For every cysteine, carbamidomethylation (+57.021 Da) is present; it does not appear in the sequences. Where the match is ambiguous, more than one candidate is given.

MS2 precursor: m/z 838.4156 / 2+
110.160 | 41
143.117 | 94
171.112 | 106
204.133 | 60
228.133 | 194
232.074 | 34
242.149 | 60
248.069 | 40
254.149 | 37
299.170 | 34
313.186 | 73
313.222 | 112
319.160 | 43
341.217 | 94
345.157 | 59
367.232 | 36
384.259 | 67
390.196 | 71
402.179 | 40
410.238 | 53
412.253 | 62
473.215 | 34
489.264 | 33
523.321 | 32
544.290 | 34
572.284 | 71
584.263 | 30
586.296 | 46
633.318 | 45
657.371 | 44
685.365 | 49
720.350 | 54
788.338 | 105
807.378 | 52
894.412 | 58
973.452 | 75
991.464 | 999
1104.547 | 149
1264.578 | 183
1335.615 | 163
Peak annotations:
| m/z | ion |
|---|---|
| 991.464 | y11 |
| 228.133 | b3 |
| 1264.578 | y13 |
| 1335.615 | y14 |
| 1104.547 | y12 |
| 313.222 | a4 |
| 171.112 | b2 |
| 341.217 | b4 |
| 143.117 | a2 |
| 973.452 | y11-H2O |
| 390.196 | y4 |
| 572.284 | b6 |
| 384.259 | a5 |
| 412.253 | b5 |
| 242.149 | internal GLA |
| 204.133 | y2 |
| 345.157 | internal LAC |
| 894.412 | y10 |
| 720.350 | y8 |
| 807.378 | y9 |
| 685.365 | b7 |
| 633.318 | y7 |
| 657.371 | a7 |
| 319.160 | y3 |
| 402.179 | internal GLAC |
| 544.290 | a6 |
| 232.074 | internal AC |
| 489.264 | y5 |
Likeliest peptide: AVGLACLPSSSGSVADGK, near certain, 99%
PTMs: only the fixed ones
Calculated mass: 1674.8247 Da
Explained intensity: 85%
Cleavages seen: 14 of 17
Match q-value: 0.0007
Protein match: Uncharacterized protein LOC116301615 (LOC116301615, A0A6P8IID2)
Precursor neutral mass: 1674.817 Da
Order not fixed by the main ion series: A1-V2, G12-S13, G17-K18

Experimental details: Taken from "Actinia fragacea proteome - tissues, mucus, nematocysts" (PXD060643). Sampled organism(s): Actinia fragacea. Conditions of this sample: extract: SDT buffer protein extract, trypsin digest. Digestion of the proteins employed trypsin. The measurements used Q Exactive HF as the mass spectrometer and HCD for fragmentation.